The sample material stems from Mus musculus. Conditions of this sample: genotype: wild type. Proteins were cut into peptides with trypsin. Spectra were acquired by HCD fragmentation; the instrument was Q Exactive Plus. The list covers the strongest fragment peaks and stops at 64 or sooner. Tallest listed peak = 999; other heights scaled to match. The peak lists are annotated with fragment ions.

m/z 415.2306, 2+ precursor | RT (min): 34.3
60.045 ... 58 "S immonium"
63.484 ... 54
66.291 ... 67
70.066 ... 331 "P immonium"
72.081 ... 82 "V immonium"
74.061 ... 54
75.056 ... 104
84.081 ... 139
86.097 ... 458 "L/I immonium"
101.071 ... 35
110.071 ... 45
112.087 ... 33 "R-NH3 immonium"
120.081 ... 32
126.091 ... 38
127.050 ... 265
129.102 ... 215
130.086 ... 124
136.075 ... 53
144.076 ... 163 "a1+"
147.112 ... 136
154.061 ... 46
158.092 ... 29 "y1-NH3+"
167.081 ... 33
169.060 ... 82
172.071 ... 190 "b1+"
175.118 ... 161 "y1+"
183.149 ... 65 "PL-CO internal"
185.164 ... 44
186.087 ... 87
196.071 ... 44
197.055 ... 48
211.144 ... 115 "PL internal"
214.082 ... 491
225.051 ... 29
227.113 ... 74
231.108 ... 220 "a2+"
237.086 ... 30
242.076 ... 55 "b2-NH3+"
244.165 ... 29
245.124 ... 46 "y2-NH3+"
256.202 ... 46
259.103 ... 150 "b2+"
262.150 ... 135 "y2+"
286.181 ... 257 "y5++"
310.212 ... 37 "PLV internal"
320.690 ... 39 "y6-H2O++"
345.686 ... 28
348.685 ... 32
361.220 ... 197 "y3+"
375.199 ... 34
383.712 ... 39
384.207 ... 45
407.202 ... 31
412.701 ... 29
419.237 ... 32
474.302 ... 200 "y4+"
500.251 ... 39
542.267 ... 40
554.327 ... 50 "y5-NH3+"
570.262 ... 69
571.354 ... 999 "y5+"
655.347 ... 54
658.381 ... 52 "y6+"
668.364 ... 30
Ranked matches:
  (+57.02)-NSPLVSR (85%)
  something else (15%)
Calculated monoisotopic mass: 828.4454 Da; Matched intensity: 58%; Bond coverage: 6 of 6; Protein: Malate dehydrogenase, mitochondrial (Mdh2, P08249); Organism: Mus musculus